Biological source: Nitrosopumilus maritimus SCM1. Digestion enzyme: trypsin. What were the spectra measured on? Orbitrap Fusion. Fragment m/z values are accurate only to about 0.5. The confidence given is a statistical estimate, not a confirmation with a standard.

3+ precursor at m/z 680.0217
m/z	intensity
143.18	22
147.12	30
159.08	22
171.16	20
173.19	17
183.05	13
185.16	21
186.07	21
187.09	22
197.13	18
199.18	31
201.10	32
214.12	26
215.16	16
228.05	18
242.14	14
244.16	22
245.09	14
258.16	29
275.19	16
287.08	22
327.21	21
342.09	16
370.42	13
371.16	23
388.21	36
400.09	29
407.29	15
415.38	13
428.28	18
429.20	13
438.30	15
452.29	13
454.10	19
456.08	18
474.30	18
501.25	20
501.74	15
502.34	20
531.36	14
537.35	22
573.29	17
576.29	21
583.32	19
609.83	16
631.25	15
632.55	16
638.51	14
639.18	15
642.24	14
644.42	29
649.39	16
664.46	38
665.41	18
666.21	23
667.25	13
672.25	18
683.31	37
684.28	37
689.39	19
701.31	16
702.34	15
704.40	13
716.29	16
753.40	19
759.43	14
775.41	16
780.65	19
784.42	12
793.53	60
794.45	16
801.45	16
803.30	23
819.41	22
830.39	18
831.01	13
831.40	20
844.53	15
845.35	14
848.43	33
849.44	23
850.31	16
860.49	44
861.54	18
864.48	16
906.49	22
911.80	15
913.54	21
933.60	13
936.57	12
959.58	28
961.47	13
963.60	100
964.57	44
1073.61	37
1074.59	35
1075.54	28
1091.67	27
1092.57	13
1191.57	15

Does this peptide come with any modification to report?
Modifications to report: none.

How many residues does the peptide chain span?
It contains 17 residues.

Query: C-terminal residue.
Lysine (K).

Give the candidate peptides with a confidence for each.
QIDDQTFVQGLEYLIQK (99%)

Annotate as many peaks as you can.
147.12 → y1+
275.19 → y2+
388.21 → y3+
664.46 → y5+
793.53 → y6+
906.49 → y7+
963.60 → y8+
1091.67 → y9+
242.14 → b2+
701.31 → b6+
848.43 → b7+
474.30 → b8++
258.16 → y2-NH3+
583.32 → b5-NH3+
683.31 → b6-H2O+
830.39 → b7-H2O+
831.40 → b7-NH3+
665.41 → y5+ iso1
794.45 → y6+ iso1
849.44 → b7+ iso1
964.57 → y8+ iso1
1092.57 → y9+ iso1

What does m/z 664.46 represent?
m/z 664.46: y5+, the last 5 residues (YLIQK), charge 1+.